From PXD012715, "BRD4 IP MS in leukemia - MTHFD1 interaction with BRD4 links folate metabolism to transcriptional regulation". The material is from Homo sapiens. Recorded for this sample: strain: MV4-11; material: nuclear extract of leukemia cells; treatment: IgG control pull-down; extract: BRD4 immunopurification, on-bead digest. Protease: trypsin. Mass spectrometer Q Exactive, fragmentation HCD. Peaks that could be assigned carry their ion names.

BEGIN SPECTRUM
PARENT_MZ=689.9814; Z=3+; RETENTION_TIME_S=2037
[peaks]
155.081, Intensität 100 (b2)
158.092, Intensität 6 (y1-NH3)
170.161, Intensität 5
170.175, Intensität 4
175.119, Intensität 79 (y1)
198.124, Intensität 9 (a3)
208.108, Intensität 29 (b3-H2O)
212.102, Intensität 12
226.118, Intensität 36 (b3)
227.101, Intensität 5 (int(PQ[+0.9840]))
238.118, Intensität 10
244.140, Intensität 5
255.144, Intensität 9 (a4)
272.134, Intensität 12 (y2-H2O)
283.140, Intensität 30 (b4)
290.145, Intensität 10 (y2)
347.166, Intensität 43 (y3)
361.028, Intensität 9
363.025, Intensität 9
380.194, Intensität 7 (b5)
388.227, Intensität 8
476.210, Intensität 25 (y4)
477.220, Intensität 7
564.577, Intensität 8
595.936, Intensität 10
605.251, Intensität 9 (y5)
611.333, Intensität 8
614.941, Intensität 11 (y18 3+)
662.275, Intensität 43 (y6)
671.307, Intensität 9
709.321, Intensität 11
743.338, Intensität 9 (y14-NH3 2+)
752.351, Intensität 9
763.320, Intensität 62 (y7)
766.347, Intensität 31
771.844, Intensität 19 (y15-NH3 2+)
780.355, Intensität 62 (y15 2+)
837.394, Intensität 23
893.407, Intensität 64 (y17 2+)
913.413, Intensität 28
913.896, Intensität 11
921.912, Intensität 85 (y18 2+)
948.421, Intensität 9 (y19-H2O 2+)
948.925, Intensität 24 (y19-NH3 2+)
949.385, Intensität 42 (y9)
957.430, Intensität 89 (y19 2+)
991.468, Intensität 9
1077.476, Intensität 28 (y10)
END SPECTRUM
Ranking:
1. GPAGPQ[+0.9840]GPRGDKGETGEQ[+0.9840]GDR: confident
Elemental formula: C82H130N28O35; Error: -1.4 ppm; Matched intensity: 81%; Protein's organism: Homo sapiens; Neutral mass: 2066.922 Da